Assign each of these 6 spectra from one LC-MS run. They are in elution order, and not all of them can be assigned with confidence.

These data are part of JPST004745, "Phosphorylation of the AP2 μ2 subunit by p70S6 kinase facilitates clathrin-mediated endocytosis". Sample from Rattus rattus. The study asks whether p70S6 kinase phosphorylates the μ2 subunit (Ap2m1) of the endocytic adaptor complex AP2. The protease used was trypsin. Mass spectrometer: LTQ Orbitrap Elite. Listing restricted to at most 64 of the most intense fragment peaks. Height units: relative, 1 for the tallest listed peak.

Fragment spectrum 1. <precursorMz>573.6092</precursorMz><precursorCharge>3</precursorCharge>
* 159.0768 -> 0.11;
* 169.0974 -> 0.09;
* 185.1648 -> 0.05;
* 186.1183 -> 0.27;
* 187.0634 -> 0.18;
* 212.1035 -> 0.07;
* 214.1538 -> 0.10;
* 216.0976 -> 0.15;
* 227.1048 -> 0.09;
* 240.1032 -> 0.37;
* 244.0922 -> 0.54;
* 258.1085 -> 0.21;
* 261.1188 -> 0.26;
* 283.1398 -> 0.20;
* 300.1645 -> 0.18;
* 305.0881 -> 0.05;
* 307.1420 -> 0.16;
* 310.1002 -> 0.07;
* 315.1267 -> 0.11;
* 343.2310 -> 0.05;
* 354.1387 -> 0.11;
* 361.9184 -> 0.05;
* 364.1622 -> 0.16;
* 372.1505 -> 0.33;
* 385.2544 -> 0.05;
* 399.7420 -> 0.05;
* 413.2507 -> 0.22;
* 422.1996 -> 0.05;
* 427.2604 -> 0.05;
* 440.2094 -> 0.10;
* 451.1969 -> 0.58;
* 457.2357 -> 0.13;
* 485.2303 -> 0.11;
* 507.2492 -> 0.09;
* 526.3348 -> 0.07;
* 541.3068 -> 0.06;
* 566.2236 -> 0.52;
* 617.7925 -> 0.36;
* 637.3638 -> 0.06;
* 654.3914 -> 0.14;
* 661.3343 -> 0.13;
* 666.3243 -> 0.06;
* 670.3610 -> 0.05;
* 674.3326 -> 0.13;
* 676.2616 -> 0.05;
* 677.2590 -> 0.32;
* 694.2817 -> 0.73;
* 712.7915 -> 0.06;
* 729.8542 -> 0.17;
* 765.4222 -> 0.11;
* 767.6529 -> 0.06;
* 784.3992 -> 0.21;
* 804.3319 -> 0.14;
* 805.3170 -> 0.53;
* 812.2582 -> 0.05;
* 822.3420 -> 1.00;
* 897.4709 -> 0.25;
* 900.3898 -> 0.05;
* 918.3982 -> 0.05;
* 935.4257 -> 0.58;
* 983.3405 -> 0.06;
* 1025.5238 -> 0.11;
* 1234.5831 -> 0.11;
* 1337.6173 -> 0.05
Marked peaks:
| m/z | ion |
|---|---|
| 307.1420 | y2 +C(+57.02)K |
| 364.1622 | y3 +G |
| 451.1969 | y4 +S |
| 566.2236 | y5 +D |
| 694.2817 | y6 +Q |
| 822.3420 | y7 +Q |
| 935.4257 | y8 +I |
| 1234.5831 | y10 +NK(+57.02) |
| 617.7925 | y10++ |
| 674.3326 | y11++ +I |
| 244.0922 | b3 +GGE |
| 372.1505 | b4 +Q |
| 485.2303 | b5 +I |
| 784.3992 | b7 +NK(+57.02) |
| 897.4709 | b8 +I |
| 1025.5238 | b9 +Q |
| 676.2616 | y6-H2O |
| 677.2590 | y6-NH3 |
| 804.3319 | y7-H2O |
| 805.3170 | y7-NH3 |
| 918.3982 | y8-NH3 |
| 729.8542 | y12-NH3++ |
| 354.1387 | b4-H2O |
| 216.0976 | a3 |
| 258.1085 | int(EQ) |
| 300.1645 | int(NK(+57.02)) |
| 305.0881 | int(SGC(+57.02)) |
| 315.1267 | int(GEQ) |
| 413.2507 | int(INK(+57.02)) |
| 526.3348 | int(INK(+57.02)I) |
| 541.3068 | int(QINK(+57.02)) |
Top candidate: GGEQINK(+57.02)IQQDSGC(+57.02)K
Match confidence: 75%

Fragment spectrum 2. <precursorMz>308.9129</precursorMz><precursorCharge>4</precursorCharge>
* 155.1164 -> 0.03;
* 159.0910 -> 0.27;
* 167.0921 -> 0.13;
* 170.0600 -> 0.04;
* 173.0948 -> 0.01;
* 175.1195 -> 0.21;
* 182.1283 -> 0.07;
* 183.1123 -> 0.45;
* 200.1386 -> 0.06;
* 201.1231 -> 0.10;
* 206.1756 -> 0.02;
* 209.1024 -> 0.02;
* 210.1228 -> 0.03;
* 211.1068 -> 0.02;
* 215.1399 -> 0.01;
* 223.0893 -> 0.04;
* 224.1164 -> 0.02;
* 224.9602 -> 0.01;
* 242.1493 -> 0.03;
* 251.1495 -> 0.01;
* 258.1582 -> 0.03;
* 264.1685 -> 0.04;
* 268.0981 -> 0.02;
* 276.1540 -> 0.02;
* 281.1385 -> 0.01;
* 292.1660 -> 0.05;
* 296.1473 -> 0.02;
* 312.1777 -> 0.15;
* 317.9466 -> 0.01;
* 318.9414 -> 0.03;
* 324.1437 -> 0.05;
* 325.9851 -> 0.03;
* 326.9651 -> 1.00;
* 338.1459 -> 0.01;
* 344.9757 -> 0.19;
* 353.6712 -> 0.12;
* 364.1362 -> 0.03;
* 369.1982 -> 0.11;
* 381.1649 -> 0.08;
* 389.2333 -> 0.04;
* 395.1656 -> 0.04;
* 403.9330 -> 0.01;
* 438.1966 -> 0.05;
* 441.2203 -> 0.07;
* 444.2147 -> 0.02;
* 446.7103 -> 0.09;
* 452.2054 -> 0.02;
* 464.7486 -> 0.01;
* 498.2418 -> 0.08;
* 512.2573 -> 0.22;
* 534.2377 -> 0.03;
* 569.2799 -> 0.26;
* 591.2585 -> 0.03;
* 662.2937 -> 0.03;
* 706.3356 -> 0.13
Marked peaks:
| m/z | ion |
|---|---|
| 175.1195 | y1 +R |
| 312.1777 | y2 +H |
| 441.2203 | y3 +E |
| 512.2573 | y4 +A |
| 706.3356 | y5 +H(+57.02) |
| 353.6712 | y5++ |
| 446.7103 | y6++ +W |
| 242.1493 | b2 +IQ |
| 438.1966 | y6-NH3++ |
| 338.1459 | int(AEH) |
| 395.1656 | int(H(+57.02)AE) |
| 452.2054 | int(WH(+57.02)A) |
| 159.0910 | imm(W) |
Top candidate: IQVWH(+57.02)AEHR
Match confidence: 50%
Competing matches: IQVWHAEH(+57.02)R (confidence 15%); IQVWHAE(+57.02)HR (confidence 5%)
The site of the modification is ambiguous.

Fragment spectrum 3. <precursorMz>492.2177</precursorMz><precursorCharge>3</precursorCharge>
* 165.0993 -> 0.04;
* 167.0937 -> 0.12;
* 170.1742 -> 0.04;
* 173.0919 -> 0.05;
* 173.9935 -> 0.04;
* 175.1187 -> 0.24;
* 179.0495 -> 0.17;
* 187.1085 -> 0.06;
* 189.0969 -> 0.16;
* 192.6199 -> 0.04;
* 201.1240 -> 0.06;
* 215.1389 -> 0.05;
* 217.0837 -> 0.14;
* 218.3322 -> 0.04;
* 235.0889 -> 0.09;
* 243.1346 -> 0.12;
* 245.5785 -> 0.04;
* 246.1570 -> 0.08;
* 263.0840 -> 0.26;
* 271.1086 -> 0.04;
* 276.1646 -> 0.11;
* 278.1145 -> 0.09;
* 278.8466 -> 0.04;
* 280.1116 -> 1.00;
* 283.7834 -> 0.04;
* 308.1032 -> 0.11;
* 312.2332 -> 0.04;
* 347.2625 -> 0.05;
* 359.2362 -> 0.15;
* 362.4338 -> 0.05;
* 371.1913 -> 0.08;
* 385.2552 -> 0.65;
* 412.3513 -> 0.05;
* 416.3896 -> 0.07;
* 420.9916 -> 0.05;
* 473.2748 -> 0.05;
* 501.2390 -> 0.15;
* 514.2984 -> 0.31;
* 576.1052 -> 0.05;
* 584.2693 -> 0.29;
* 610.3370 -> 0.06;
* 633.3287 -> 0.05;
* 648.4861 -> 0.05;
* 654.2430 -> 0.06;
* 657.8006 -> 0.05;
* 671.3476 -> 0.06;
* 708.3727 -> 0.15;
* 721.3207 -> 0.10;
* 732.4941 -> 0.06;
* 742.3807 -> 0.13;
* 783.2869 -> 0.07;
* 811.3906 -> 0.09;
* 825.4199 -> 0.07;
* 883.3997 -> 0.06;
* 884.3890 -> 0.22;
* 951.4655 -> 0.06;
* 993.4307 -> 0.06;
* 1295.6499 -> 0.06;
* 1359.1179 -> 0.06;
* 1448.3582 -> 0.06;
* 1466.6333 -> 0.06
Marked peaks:
| m/z | ion |
|---|---|
| 175.1187 | y1 +R |
| 385.2552 | y3 +PL |
| 514.2984 | y4 +E |
| 708.3727 | y5 +H(+57.02) |
| 951.4655 | y7 +EN |
| 584.2693 | y9++ +SE |
| 657.8006 | y10++ +F |
| 308.1032 | b2 +C(+57.02)F |
| 280.1116 | a2 |
Top candidate: C(+57.02)FSEENH(+57.02)EPLR
Match confidence: 75%

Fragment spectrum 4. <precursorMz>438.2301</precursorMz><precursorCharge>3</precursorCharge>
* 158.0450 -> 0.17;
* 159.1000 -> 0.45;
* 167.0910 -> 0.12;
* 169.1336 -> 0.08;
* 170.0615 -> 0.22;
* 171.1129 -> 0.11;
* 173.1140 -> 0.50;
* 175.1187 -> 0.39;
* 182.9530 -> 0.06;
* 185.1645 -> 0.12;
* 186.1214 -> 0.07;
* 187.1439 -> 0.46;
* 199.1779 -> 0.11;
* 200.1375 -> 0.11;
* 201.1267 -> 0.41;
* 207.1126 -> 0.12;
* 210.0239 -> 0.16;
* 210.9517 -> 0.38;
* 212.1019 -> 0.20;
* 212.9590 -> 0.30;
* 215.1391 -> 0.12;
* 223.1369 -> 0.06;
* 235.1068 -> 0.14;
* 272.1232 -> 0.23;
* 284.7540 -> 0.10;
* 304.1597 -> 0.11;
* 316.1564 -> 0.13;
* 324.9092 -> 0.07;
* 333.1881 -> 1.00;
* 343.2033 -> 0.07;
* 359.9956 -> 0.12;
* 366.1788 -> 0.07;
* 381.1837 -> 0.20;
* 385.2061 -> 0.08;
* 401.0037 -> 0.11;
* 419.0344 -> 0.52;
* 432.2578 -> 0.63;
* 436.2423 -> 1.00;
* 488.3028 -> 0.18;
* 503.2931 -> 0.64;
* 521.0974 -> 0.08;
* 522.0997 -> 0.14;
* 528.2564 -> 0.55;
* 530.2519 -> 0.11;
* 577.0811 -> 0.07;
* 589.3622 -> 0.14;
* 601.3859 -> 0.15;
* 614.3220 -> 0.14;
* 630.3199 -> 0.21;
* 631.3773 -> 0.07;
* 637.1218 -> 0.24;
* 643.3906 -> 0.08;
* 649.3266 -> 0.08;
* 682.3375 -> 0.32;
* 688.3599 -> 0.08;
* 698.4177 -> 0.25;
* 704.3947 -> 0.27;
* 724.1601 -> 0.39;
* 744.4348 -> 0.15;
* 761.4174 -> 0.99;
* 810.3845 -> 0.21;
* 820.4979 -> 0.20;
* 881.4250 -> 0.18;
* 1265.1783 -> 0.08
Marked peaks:
| m/z | ion |
|---|---|
| 175.1187 | y1 +R |
| 333.1881 | y3 +GT |
| 432.2578 | y4 +V |
| 503.2931 | y5 +A |
| 381.1837 | b3 +SVH(+57.02) |
| 528.2564 | b4 +F |
| 810.3845 | b7 +PGQ |
| 881.4250 | b8 +A |
| 614.3220 | y6-NH3 |
Top candidate: SVH(+57.02)FPGQAVGTR
Match confidence: 60%
Competing matches: (+57.02)-SVHFPGQAVGTR (confidence 10%)
The site of the modification is ambiguous.

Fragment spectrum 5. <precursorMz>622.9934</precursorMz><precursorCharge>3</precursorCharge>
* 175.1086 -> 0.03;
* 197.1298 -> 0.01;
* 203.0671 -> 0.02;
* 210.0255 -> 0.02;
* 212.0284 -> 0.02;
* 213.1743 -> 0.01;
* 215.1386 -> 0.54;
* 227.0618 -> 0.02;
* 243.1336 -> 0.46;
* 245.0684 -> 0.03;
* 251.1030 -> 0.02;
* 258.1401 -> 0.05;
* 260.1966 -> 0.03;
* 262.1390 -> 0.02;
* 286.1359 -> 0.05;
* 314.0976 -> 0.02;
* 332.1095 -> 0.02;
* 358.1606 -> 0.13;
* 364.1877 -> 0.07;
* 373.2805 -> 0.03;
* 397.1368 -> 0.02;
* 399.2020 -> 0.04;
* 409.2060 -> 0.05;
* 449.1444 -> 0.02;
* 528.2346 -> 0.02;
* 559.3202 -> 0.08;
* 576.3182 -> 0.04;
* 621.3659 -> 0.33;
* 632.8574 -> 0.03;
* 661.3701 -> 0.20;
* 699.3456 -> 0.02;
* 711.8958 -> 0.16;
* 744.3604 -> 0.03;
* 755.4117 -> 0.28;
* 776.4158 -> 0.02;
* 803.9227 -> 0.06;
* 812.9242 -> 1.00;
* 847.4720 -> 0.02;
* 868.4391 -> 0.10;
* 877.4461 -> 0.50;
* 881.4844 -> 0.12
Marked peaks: nothing assigned
Top candidate: none found

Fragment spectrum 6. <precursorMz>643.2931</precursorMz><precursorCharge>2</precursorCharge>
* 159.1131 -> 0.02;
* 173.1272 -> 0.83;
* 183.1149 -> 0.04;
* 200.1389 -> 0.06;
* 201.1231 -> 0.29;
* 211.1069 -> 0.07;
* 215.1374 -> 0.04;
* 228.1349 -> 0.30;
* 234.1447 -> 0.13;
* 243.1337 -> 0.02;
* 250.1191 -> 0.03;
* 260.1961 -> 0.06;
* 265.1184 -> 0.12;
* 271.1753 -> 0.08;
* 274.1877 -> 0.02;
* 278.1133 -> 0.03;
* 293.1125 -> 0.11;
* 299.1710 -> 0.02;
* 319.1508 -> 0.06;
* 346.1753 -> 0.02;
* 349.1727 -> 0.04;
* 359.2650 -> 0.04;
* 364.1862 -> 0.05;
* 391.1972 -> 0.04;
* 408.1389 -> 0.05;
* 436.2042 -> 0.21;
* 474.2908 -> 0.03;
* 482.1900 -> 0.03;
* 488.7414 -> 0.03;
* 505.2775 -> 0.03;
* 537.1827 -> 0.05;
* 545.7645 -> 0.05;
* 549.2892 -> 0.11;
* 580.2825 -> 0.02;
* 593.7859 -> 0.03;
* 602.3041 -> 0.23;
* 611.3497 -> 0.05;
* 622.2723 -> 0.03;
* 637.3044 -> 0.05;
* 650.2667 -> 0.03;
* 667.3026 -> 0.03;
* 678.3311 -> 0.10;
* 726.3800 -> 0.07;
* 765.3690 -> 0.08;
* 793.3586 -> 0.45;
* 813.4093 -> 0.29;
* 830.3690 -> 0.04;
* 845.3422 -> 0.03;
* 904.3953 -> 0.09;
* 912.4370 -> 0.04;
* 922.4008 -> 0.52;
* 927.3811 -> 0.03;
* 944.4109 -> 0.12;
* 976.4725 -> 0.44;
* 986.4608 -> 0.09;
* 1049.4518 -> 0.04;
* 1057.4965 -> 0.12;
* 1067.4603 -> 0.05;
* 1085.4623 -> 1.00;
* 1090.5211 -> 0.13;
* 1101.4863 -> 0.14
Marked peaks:
| m/z | ion |
|---|---|
| 234.1447 | y2 +SK |
| 349.1727 | y3 +D |
| 436.2042 | y4 +S |
| 549.2892 | y5 +L |
| 678.3311 | y6 +E |
| 793.3586 | y7 +D |
| 922.4008 | y8 +E |
| 1085.4623 | y9 +Y |
| 201.1231 | b2 +SL |
| 364.1862 | b3 +Y |
| 904.3953 | y8-H2O |
| 1067.4603 | y9-H2O |
| 183.1149 | b2-H2O |
| 346.1753 | b3-H2O |
| 173.1272 | a2 |
| 215.1374 | int(EL-CO) |
| 243.1337 | int(EL) |
| 265.1184 | int(YE-CO) |
| 293.1125 | int(YE) |
| 408.1389 | int(YED) |
| 537.1827 | int(YEDE) |
Top candidate: SLYEDELSDSK
Match confidence: 99%
Precursor error: -0.4 ppm
Bond coverage: 8 of 10
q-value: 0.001